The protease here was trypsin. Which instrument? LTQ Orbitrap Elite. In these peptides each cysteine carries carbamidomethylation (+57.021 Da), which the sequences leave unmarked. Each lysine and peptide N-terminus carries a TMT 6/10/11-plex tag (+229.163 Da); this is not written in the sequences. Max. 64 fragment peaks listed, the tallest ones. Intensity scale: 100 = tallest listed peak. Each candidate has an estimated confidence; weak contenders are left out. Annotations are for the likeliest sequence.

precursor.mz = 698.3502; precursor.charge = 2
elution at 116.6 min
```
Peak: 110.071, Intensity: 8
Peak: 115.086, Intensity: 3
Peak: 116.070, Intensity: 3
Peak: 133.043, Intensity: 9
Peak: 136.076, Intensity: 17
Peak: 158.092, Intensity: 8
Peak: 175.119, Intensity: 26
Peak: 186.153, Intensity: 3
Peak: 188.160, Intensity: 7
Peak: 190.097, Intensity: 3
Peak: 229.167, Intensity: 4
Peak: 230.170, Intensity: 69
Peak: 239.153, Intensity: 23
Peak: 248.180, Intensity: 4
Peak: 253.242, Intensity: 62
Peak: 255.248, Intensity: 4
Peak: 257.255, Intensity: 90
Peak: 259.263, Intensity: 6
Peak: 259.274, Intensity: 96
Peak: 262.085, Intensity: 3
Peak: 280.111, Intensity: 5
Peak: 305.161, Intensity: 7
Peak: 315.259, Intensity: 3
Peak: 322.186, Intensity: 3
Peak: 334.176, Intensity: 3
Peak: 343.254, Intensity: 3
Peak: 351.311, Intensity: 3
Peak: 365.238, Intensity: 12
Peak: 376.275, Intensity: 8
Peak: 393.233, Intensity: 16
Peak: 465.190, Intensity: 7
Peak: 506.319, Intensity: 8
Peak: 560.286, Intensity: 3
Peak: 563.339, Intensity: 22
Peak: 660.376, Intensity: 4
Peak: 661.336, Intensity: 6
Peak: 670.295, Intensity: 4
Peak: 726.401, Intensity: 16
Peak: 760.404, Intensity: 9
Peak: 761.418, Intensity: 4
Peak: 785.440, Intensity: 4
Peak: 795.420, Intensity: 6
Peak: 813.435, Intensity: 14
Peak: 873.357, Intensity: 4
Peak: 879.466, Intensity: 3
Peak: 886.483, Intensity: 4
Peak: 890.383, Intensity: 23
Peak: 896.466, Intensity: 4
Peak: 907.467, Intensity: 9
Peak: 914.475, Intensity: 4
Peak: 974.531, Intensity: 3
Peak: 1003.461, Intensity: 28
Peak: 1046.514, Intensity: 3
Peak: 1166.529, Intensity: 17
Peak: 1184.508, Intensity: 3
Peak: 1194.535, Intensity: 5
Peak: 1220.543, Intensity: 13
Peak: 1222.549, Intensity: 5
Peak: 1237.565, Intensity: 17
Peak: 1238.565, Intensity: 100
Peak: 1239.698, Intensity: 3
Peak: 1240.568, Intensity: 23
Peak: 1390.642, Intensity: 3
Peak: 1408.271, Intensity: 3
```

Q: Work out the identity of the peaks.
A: 175.119 [y1 +R]; 322.186 [y2 +F]; 670.295 [y5 +STC]; 890.383 [y7 +GY]; 1003.461 [y8 +L]; 393.233 [b1 +Y]; 506.319 [b2 +L]; 563.339 [b3 +G]; 726.401 [b4 +Y]; 813.435 [b5 +S]; 914.475 [b6 +T]; 158.092 [y1-NH3]; 305.161 [y2-NH3]; 465.190 [y3-NH3]; 873.357 [y7-NH3]; 795.420 [b5-H2O]; 896.466 [b6-H2O]; 365.238 [a1]; 785.440 [a5]; 886.483 [a6]; 334.176 [int(LGY)]; 133.043 [immonium C(cam)]; 136.076 [immonium Y]; 230.170 [intact tag]

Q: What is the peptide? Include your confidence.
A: YLGYSTCFR (confidence 0.99)

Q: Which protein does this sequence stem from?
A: serine--tRNA ligase (MGAL_10B017460, A0A8B6DXE5), residues 294 to 302.

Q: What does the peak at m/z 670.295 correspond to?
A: Assignment for m/z 670.295: y5, i.e. the last 5 residues (STCFR), charge 1+.

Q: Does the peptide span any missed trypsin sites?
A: Missed cleavages: none.